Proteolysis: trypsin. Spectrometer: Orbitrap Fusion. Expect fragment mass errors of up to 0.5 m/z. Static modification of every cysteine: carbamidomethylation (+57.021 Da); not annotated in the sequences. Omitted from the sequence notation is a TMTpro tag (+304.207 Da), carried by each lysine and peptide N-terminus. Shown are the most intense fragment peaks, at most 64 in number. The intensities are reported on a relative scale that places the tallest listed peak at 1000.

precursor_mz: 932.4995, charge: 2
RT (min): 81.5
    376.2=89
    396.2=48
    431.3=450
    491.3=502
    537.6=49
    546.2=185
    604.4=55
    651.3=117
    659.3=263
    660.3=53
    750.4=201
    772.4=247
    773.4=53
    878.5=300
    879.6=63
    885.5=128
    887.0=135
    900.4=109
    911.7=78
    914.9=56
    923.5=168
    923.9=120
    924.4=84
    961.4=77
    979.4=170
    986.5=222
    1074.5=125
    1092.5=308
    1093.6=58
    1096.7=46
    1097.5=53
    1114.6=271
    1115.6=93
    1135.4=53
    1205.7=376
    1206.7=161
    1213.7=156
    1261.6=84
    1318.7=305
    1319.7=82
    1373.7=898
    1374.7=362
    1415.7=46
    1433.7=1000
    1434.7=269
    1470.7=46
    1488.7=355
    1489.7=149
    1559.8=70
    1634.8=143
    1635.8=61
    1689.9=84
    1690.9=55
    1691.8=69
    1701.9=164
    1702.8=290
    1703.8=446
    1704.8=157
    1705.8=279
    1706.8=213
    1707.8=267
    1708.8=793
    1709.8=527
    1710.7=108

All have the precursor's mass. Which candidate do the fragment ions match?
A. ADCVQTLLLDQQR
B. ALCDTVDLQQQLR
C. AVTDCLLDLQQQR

Answer: A

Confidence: confident
Annotated peaks: b10 (1433.7); y11 (1373.7); b2 (491.3); y3 (431.3); b8 (1205.7); y11 M+1 (1374.7); y12 (1488.7); b7 (1092.5); b9 (1318.7); b5 (878.5); y9 (1114.6); b10 M+1 (1434.7); y5 (659.3); y6 (772.4); y8 (986.5); b4 (750.4); y4 (546.2); b6 (979.4); parent-H2O++ (923.5); b8 M+1 (1206.7); y10 (1213.7); y12 M+1 (1489.7); y7 (885.5); b7-H2O (1074.5); b3 (651.3); y9 M+1 (1115.6); b1 (376.2); b12 (1689.9); b9 M+1 (1319.7); b6-H2O (961.4); b5 M+1 (879.6); b7 M+1 (1093.6); b12 M+1 (1690.9); y9-NH3 (1097.5); y5 M+1 (660.3); y6 M+1 (773.4); y12-H2O (1470.7); b10-H2O (1415.7); y9-H2O (1096.7)